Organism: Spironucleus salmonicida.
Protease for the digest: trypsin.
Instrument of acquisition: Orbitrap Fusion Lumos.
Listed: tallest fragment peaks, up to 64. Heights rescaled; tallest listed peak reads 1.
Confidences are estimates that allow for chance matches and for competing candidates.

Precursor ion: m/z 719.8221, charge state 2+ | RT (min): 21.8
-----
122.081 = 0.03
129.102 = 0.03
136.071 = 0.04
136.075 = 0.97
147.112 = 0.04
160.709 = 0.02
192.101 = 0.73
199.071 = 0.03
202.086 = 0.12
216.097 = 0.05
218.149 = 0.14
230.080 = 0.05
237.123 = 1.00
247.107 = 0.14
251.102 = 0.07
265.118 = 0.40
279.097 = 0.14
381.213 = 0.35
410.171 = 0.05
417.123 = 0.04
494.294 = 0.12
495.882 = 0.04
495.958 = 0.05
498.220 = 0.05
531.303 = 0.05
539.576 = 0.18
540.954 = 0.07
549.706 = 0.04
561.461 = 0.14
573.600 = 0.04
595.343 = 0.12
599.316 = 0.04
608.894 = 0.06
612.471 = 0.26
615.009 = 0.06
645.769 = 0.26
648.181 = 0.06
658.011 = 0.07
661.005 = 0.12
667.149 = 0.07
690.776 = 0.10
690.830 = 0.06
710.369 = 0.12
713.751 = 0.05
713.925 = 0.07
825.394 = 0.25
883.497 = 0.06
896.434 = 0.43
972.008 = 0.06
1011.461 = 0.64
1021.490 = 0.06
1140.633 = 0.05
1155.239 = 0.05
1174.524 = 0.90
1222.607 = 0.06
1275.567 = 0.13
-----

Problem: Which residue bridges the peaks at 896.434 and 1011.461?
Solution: The match is aspartate (D): gap 115.027, residue mass 115.027.

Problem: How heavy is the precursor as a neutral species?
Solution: 1437.630 Da, where the mass equals 2 times (m/z − 1.00728).

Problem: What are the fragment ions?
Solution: 147.112: y1 +K, 218.149: y2 +A, 381.213: y3 +Y, 494.294: y4 +I, 595.343: y5 +T, 710.369: y6 +D, 825.394: y7 +D, 896.434: y8 +A, 1011.461: y9 +D, 1174.524: y10 +Y, 1275.567: y11 +T, 265.118: b2 +YT, 129.102: y1-H2O, 247.107: b2-H2O, 410.171: b3-H2O, 237.123: a2, 251.102: internal-YD-CO, 279.097: internal-YD, 417.123: internal-DADD, 136.075: immonium Y

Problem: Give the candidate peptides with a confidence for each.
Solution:
1. YTYDADDTIYAK, 99%

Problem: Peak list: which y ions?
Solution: y1, y2, y3, y4, y5, y6, y7, y8, y9, y10 and y11.